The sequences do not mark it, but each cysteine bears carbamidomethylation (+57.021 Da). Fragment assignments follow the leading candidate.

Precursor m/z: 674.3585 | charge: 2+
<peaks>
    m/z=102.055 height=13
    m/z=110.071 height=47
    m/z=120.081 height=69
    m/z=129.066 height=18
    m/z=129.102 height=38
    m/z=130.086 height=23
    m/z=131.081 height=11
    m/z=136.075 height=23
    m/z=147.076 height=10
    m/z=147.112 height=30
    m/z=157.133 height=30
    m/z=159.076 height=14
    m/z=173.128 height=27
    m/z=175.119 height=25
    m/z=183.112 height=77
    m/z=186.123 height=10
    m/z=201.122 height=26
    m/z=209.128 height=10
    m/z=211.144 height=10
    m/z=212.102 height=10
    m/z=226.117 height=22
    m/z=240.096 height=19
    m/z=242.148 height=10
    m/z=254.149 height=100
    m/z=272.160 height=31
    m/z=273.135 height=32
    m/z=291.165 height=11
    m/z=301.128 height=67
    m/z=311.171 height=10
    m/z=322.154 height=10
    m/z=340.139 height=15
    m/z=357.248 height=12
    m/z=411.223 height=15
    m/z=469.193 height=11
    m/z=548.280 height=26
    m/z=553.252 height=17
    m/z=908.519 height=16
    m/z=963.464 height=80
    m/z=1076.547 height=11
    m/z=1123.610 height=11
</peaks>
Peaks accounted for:
| m/z | ion |
|---|---|
| 147.112 | y(1) |
| 411.223 | y(3) |
| 548.280 | y(4) |
| 963.464 | y(8) |
| 1076.547 | y(9) |
| 201.122 | b(2) |
| 272.160 | b(3) |
| 129.102 | y(1)-H2O |
| 130.086 | y(1)-NH3 |
| 183.112 | b(2)-H2O |
| 254.149 | b(3)-H2O |
| 173.128 | a(2) |
| 131.081 | internal SA-CO |
| 159.076 | internal SA |
| 242.148 | internal AIG |
| 273.135 | internal HY-CO |
| 301.128 | internal HY |
| 110.071 | H immonium |
| 136.075 | Y immonium |
ID: LSAIGMNIHYTK
Certainty: 0.99
Mods: none
Calculated monoisotopic mass: 1346.7017 Da
Precursor mass error: +0.6 ppm
Backbone bonds with an ion: 6 of 11
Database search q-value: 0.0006
From protein: Hydroxyacid dehydrogenase (DASC09_053710, A0AAV5QU55)
Position in protein: 211-222
Observed mass: 1346.702 Da

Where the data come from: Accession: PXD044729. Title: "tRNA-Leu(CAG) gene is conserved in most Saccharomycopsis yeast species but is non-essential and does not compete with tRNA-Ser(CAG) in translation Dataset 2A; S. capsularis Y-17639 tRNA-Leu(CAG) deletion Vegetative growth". The sample was taken from Saccharomycopsis capsularis. Experimental condition: strain: NRRL Y-17639; genotype: tRNA-Leu(CAG) deletion; material: cells; medium: YPD agar; time: 3 days vegetative growth. Proteins were digested with trypsin. Acquisition was done on Q Exactive. Peaks come from MaxQuant's processed lists, in which most multiply charged fragments are given as 1+.